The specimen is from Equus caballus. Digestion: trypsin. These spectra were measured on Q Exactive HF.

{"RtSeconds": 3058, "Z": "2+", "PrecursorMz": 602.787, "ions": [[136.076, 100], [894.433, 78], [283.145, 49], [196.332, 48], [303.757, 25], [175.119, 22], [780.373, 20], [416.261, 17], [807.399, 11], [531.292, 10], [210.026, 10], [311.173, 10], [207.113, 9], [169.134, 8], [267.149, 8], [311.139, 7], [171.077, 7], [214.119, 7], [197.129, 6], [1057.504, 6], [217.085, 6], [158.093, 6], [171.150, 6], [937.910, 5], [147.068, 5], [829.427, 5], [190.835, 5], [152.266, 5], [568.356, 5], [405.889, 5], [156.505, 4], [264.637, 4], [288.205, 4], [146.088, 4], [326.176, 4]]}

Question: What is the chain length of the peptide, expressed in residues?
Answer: 9 residues.

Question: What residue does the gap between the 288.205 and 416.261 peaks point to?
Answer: Difference 128.056, in line with glutamine (Q) (residue mass 128.059).

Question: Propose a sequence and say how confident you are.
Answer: FYSFEDQLR - 0.99

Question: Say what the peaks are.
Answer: y1 = 175.119; y2 = 288.205; y3 = 416.261; y4 = 531.292; y6 = 807.399; y7 = 894.433; y8 = 1057.504; b2 = 311.139; y1-NH3 = 158.093; a2 = 283.145; imm. Y = 136.076

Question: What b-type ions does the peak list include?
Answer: b2.